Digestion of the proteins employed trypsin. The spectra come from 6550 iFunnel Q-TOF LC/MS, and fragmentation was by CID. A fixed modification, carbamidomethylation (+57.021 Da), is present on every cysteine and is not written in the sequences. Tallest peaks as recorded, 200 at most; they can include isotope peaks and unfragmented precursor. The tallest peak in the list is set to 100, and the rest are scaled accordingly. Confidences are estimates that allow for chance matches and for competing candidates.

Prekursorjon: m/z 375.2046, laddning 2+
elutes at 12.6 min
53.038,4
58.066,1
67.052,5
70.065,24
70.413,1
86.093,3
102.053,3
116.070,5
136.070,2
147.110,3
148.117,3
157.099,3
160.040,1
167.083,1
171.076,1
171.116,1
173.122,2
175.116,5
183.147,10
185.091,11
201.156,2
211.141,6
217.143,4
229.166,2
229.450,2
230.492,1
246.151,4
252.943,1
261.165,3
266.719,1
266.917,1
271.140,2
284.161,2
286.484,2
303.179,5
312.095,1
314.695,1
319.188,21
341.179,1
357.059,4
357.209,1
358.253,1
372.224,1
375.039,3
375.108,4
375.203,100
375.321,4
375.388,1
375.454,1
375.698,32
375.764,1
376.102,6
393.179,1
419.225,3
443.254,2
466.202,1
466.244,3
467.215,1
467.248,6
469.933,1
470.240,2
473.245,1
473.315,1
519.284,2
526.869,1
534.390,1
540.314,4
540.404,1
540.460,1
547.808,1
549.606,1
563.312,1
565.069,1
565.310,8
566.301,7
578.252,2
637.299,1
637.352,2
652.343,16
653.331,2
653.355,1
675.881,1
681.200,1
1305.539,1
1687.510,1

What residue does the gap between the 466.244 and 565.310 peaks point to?
For a gap of 99.066, the match is valine (V), with residue mass 99.068.

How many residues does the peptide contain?
7 amino acid residues.

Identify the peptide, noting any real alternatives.
PSVYGAR
Confidence: 90%

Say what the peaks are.
imm(P) = 70.065, a2 = 157.099, b2-H2O = 167.083, y1 = 175.116, b2 = 185.091, b3 = 284.161, y3 = 303.179, precursor 2+ = 375.203, y4 = 466.244, y5 = 565.310, y6 = 652.343

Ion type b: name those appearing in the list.
b2 and b3.